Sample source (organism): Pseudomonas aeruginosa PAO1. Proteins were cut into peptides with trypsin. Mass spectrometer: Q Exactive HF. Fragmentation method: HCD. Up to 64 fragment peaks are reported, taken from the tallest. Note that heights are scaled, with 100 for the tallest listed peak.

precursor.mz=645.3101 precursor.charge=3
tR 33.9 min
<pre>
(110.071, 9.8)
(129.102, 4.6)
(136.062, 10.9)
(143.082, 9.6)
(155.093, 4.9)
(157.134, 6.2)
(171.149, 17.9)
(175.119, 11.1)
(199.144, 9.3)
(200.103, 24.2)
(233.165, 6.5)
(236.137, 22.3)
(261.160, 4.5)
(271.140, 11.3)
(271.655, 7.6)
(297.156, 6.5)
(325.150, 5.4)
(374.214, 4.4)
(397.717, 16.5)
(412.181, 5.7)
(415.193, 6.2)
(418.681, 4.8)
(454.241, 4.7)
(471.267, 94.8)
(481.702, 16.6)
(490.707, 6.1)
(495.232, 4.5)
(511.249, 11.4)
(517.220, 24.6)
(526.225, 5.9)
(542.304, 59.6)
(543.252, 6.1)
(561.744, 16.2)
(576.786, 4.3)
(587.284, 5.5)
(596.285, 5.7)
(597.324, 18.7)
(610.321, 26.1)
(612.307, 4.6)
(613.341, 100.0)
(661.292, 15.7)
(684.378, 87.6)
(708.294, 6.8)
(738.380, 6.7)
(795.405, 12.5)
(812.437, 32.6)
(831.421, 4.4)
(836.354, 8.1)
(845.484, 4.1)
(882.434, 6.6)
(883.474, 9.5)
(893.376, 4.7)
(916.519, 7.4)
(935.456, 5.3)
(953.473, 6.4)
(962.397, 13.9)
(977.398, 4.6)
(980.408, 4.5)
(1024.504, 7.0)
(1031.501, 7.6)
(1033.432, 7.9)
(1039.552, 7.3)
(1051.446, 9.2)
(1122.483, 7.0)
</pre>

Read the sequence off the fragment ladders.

The 3+ precursor at m/z 645.3101 corresponds to a neutral mass of 1932.908 Da.

y ladder from the C-terminus, baseline water + proton = 19.018:
y1 175.119: +156.101 = R
y3 374.214: +199.095 = a gap that fits A + Q (order open)
y4 471.267: +97.053 = P
y5 542.304: +71.037 = A
y6 613.341: +71.037 = A
y7 684.378: +71.037 = A
y8 812.437: +128.059 = Q
y9 883.474: +71.037 = A
Subtract the last y ion from the whole peptide (MH+): 1050.44 = residues left unassigned

b series, reading in from the N-terminus, initial value a proton (1.007):
b2 199.144: +198.137 = possibly V + V
b(n) 708.294: +509.150 = residues left unassigned
b(n) 836.354: +128.060 = Q
b(n) 893.376: +57.022 = G
b(n) 980.408: +87.032 = S
b(n) 1051.446: +71.038 = A
b(n) 1122.483: +71.037 = A

Sequence with mass gaps: <gap 198.137><gap 509.150>QGSAAQAAAP<gap 199.095>R.

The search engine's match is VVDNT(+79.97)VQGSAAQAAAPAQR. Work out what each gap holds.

Gap 198.137 -> VV (198.137)
Gap 509.150 -> DNT(+79.97)V (509.152)
Gap 199.095 -> AQ (199.096)
Calculated mass 1932.905 Da; observed 1932.908 Da.

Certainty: 99%
Peak labels: [(613.341, "y6"), (471.267, "y4"), (684.378, "y7"), (542.304, "y5"), (812.437, "y8"), (610.321, "b6-H3PO4"), (200.103, "int. AQ"), (236.137, "y4^2"), (171.149, "a2"), (962.397, "b9-H2O"), (795.405, "b8-H3PO4"), (511.249, "b5-H3PO4"), (271.140, "int. AAQ"), (175.119, "y1"), (143.082, "int. AA"), (883.474, "y9"), (199.144, "b2"), (1051.446, "b10"), (836.354, "b7"), (1033.432, "b10-H2O"), (271.655, "y5^2"), (1024.504, "b11-H3PO4"), (1122.483, "b11"), (708.294, "b6"), (738.380, "b7-H3PO4"), (882.434, "b9-H3PO4"), (297.156, "int. PAQ"), (953.473, "b10-H3PO4"), (893.376, "b8"), (454.241, "y4-NH3"), (980.408, "b9"), (374.214, "y3")]